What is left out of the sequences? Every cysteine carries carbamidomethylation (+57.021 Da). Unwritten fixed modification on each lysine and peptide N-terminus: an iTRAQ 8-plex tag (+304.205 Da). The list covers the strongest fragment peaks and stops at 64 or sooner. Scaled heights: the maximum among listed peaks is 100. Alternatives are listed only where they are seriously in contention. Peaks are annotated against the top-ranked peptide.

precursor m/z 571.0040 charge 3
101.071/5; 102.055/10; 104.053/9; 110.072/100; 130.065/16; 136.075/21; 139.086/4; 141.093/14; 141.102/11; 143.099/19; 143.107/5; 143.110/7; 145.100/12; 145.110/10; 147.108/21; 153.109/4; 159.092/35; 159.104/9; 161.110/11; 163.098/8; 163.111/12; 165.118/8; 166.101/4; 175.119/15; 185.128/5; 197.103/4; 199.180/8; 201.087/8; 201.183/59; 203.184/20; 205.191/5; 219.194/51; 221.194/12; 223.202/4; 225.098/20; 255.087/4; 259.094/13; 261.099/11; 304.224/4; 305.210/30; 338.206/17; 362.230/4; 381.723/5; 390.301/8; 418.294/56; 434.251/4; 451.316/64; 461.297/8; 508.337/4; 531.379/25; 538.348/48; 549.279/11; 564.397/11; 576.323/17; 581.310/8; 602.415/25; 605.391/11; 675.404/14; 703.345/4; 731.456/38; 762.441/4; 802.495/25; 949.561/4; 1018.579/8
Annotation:
451.316	y1
538.348	y2
675.404	y3
338.206	y3 2+
762.441	y4
381.723	y4 2+
418.294	b1
531.379	b2
602.415	b3
731.456	b4
802.495	b5
949.561	b6
1018.579	b7-H2O
390.301	a1
185.128	internal LA
197.103	internal SH-CO
201.087	internal AE
225.098	internal SH
102.055	imm(E)
110.072	imm(H)
305.210	intact tag
Likeliest peptide: ILAEAFSHSK, probability 0.99
Mods: only the fixed ones; Formula: C64[13C]14H127N19[15N]2O21; Precursor mass error: -1.4 ppm; Bond coverage: 9 of 9; Residues whose order the peaks leave open: none

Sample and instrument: Taxonomy: Prorocentrum donghaiense. Sample conditions: material: cells; medium: K medium in filtered seawater (30 psu); itraq mix: 19, 22, 25 and 28 °C, two biological replicates each. The protein sample was treated with trypsin for digestion. Acquired on Q Exactive with HCD.